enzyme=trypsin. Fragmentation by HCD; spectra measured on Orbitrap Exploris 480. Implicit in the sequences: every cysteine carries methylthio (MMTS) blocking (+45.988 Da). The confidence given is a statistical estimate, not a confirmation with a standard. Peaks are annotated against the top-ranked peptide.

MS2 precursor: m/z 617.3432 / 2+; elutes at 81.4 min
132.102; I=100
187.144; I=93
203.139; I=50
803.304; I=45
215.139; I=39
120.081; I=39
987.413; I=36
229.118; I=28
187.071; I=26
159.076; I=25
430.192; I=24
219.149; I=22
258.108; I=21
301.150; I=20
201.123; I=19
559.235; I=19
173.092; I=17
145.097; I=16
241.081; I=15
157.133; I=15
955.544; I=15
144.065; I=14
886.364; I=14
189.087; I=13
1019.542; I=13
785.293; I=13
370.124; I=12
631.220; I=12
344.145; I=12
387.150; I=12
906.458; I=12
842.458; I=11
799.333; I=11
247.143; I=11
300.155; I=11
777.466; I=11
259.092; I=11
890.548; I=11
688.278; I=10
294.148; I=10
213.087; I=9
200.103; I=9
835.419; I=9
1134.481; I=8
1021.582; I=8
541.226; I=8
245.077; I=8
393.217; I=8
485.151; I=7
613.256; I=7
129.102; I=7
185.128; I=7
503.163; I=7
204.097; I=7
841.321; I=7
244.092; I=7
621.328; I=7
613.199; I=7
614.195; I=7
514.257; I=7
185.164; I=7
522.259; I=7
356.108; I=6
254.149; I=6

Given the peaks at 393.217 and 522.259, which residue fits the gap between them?
The observed gap, 129.042, agrees with the residue mass of glutamate (E), 129.043.

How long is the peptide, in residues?
It contains 11 residues.

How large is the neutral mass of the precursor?
Neutral mass: 1232.672 Da; formula: (m/z − 1.00728) × 2.

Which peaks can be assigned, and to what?
| m/z | ion |
|---|---|
| 294.148 | y2 |
| 393.217 | y3 |
| 522.259 | y4 |
| 621.328 | y5 |
| 835.419 | y7 |
| 906.458 | y8 |
| 1019.542 | y9 |
| 215.139 | b2 |
| 129.102 | y1-H2O |
| 842.458 | y8-CH4SO |
| 955.544 | y9-CH4SO |
| 187.144 | a2 |

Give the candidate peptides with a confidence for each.
TILADVVEVM[Oxidation]K
P(correct): 99%

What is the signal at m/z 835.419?
Peak at m/z 835.419, assigned y7: the last 7 residues (DVVEVMK), charge 1+.

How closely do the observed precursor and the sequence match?
The calculated m/z equals 617.3416; accordingly, the error equals +2.6 ppm.